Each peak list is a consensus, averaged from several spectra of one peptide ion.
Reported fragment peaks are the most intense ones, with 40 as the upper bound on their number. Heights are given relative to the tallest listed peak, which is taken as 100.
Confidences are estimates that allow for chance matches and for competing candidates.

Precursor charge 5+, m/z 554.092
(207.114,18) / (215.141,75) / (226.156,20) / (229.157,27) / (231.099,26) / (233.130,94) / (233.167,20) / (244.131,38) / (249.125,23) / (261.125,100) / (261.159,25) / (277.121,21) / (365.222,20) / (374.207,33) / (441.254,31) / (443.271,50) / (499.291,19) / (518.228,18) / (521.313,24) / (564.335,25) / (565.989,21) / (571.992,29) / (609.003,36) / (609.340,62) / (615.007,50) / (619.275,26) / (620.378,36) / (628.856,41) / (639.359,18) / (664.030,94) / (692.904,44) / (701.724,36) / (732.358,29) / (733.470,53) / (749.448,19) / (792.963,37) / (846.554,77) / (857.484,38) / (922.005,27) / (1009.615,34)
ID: TESFAQLFEESLKEIETRPGSIVR 90%
Formula: C122H196N32O41
Calculated mass: 2765.4236 Da
Share of listed intensity explained: 35%
From protein: Small ribosomal subunit protein bS1 (rpsA, P0AG67)
Species: Escherichia coli
Residues the ladder does not order: T1-E2, S3-Q6, I15-E16, T17-R24
Peak assignments:
- 231.099: b2
- 443.271: y8^2
- 518.228: b5-18
- 564.335: y10^2
- 571.992: y15^3
- 615.007: y16^3
- 628.856: y11^2
- 664.030: y17^3
- 692.904: y12^2
- 701.724: y18^3
- 749.448: y13^2
- 792.963: y14^2
- 857.484: y15^2
- 922.005: y16^2

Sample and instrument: The sample was obtained from Escherichia coli. The fragmentation method was HCD.